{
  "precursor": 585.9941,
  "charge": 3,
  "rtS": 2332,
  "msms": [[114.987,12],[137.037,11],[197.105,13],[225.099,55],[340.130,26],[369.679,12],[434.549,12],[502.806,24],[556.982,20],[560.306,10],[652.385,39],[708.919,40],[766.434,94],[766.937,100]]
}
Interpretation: SHDIALDVLANYLRR
Confidence: 0.90
Molecular formula: C77H126N24O23; Matched intensity: 88%; Bonds covered: 5 of 14; Protein: Molybdopterin molybdenumtransferase (GFC01_00415, A0A6N7ILB3); Protein positions: 421-435; Neutral mass: 1754.960 Da
Fragment ions: 766.937 is y13++ isotope; 766.434 is y13++; 225.099 is b2; 708.919 is y12++; 652.385 is y11++; 340.130 is b3; 502.806 is y8++; 556.982 is y14+++; 197.105 is a2

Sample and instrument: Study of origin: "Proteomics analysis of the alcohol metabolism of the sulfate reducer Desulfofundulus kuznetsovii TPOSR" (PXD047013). The sample comes from Desulfofundulus sp. TPOSR. Sample conditions: strain: TPOSR (DSM 110707); genome: GCF_011393055.1; material: cells; treatment: methanol (20 mM) as electron donor; time: mid-exponential phase. The digesting enzyme was trypsin. Instrument used: Orbitrap Exploris 480. Fragmentation used: HCD.